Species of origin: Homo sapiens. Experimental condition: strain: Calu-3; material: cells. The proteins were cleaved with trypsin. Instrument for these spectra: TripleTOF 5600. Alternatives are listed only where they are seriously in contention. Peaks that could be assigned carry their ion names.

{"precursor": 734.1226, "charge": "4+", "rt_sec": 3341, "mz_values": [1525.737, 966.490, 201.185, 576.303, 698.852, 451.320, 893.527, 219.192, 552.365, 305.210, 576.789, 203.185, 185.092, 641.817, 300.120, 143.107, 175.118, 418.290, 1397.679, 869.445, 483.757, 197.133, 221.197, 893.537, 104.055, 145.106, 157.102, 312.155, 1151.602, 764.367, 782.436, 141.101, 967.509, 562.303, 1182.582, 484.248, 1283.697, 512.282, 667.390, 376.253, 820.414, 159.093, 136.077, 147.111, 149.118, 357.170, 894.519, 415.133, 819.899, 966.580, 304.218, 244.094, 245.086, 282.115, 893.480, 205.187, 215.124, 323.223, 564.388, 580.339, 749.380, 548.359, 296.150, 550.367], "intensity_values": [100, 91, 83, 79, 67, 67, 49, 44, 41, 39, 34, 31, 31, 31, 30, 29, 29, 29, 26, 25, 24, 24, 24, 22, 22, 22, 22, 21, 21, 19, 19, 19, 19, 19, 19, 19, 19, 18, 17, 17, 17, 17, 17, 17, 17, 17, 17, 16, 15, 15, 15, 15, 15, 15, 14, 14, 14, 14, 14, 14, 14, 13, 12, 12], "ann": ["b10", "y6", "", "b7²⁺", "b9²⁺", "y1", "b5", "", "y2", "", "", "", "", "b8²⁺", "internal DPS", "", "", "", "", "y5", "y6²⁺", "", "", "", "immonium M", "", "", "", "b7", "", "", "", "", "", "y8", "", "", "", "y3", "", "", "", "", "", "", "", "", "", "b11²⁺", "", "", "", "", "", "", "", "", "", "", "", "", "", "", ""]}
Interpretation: (itraq8)-RGLFDEEMNEILTDPSDDTK(itraq8)
Certainty: confident, 99%
Molecular formula: C111[13C]14H201N31[15N]2O45S
Calculated mass: 2932.4585 Da
Share of listed intensity explained: 41%
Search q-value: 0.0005
Protein: Plectin (PLEC, Q15149)
Organism: Homo sapiens
Measured neutral mass: 2932.461 Da
Order not shown by the fragments: R1-D5, T13-D14, S16-D17